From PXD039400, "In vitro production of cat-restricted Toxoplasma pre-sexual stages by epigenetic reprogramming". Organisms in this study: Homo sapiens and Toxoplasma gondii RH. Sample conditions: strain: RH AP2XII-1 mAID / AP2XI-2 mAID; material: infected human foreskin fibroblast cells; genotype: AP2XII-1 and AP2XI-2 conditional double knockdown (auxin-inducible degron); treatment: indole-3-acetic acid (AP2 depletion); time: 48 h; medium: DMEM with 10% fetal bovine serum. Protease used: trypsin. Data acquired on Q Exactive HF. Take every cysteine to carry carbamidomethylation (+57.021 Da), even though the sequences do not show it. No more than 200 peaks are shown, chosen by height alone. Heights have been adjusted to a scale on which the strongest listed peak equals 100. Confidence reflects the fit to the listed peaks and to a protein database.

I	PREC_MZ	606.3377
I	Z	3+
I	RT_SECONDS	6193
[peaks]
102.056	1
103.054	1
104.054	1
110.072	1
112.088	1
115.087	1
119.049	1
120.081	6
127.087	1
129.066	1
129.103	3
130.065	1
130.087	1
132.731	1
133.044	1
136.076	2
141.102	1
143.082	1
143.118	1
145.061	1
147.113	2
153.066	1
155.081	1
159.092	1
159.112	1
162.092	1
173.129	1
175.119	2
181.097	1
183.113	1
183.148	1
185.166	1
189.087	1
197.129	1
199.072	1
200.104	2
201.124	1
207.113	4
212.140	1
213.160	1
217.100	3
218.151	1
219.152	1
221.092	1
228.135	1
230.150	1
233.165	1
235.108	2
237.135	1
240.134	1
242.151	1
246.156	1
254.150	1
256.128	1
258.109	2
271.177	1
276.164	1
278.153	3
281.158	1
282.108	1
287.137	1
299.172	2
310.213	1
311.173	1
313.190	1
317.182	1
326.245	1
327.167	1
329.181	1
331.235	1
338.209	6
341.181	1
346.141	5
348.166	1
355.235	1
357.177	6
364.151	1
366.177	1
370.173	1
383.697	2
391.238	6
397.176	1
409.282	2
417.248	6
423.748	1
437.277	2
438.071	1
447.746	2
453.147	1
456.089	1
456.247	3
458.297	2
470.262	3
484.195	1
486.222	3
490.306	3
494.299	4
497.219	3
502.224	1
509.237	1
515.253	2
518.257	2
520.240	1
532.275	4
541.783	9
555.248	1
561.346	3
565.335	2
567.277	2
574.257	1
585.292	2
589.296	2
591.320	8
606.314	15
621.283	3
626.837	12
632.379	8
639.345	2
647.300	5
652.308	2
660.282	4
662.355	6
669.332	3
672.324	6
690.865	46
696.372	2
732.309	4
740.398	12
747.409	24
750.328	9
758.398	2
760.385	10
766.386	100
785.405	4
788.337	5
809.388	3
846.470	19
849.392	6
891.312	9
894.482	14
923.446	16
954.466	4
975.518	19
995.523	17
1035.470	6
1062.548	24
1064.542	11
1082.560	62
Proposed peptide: [-17.0265]-QLLVGAAVSTKPHDIER
Confidence: almost certain
Alternative assignments: none
Modified residues: cyclisation to pyroglutamate on the N-terminus; Chemical formula: C80H133N23O25; Calculated monoisotopic mass: 1815.9843 Da; Precursor error: +3.8 ppm; Intensity explained: 54%; Backbone bonds with an ion: 13 of 16; Source protein: Inosine-5'-monophosphate dehydrogenase (Q4VRV8); Residues: 227-243; Neutral mass: 1815.991 Da; Residues whose order the peaks leave open: Q1-L3, I15-E16
Annotated peaks:
175.119: y1
417.248: y3
532.275: y4
669.332: y5
766.386: y6
383.697: y6^2
894.482: y7
447.746: y7^2
995.523: y8
1082.560: y9
541.783: y9^2
591.320: y10^2
626.837: y11^2
662.355: y12^2
690.865: y13^2
740.398: y14^2
338.209: b3
437.277: b4
494.299: b5
565.335: b6
287.137: y2-NH3
515.253: y4-NH3
652.308: y5-NH3
1064.542: y9-H2O
207.113: b2-H2O
197.129: a2
310.213: a3
409.282: a4
115.087: int. AA-CO
129.066: int. GA
143.082: int. AA
185.166: int. LV-CO
189.087: int. ST
200.104: int. GAA
212.140: int. TK-H2O
213.160: int. LV
228.135: int. VGA
230.150: int. TK
242.151: int. AAV
299.172: int. VGAA
317.182: int. STK
326.245: int. LLV
329.181: int. AAVS
366.177: int. HDI
102.056: immonium E
110.072: immonium H
112.088: immonium R-NH3
Probable second peptide in the scan: FSEVDAAVIMK/2 at m/z 605.31, with y1 147.113, b2 235.108, y2 278.153, b3 364.151, y3 391.238, y4 490.306, y5 561.346, y6 632.379, y7 747.409, y9 975.518, y10 1062.548